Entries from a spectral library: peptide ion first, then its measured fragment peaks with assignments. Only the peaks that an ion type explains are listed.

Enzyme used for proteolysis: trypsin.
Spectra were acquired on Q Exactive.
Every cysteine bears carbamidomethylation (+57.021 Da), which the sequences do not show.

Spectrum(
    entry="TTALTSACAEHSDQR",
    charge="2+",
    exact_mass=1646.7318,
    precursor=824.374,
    moz=[286.152, 303.183, 340.127, 369.220, 387.225, 470.256, 488.272, 501.714, 622.253, 631.267, 642.292, 771.341, 773.853, 806.367, 842.382, 1002.401, 1073.446, 1160.476, 1244.505, 1261.516, 1345.565, 1647.741],
    height=[16, 19, 23, 15, 36, 10, 8, 15, 7, 34, 12, 7, 14, 10, 30, 27, 19, 31, 6, 12, 11, 100],
    annotation=["y2-NH3", "y2", "internal-HSD", "b4-H2O", "b4", "b5-H2O", "b5", "y8 2+", "y11-H2O 2+", "y11 2+", "y5", "y6", "y14 2+", "b8", "y7", "y8", "y9", "y10", "y11-NH3", "y11", "b13", "precursor"]
)
Assignment confidence: very strong

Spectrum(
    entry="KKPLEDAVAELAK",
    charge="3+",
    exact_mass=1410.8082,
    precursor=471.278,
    moz=[391.723, 455.214, 460.279, 513.308, 526.254, 531.312, 568.386, 596.380, 630.386, 701.412, 711.407, 782.442, 816.445, 945.470, 1063.570],
    height=[33, 46, 22, 19, 53, 100, 33, 19, 18, 40, 27, 47, 15, 16, 6],
    annotation=["b7 2+", "internal-PLED", "y4", "y5-H2O", "internal-PLEDA", "y5", "a5", "b5", "y6", "y7", "b6", "b7", "y8", "y9", "b10-H2O"]
)
Assignment confidence: very strong

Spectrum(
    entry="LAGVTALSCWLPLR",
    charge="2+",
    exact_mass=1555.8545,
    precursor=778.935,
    moz=[242.151, 385.258, 424.263, 442.266, 481.310, 513.308, 547.233, 684.420, 769.931, 844.444, 913.458, 931.472, 1044.571, 1059.535, 1115.611, 1216.651, 1217.654, 1354.711, 1443.762],
    height=[34, 25, 25, 13, 19, 29, 12, 16, 32, 37, 9, 100, 87, 20, 40, 64, 77, 6, 8],
    annotation=["b3", "y3", "b5-H2O", "b5", "y4-NH3", "b6", "internal-LSCW", "y5", "precursor-H2O 2+", "y6", "y7-H2O", "y7", "y8", "b10", "y9", "y10", "y10 M+1", "y12-H2O", "y13"]
)
Assignment confidence: very strong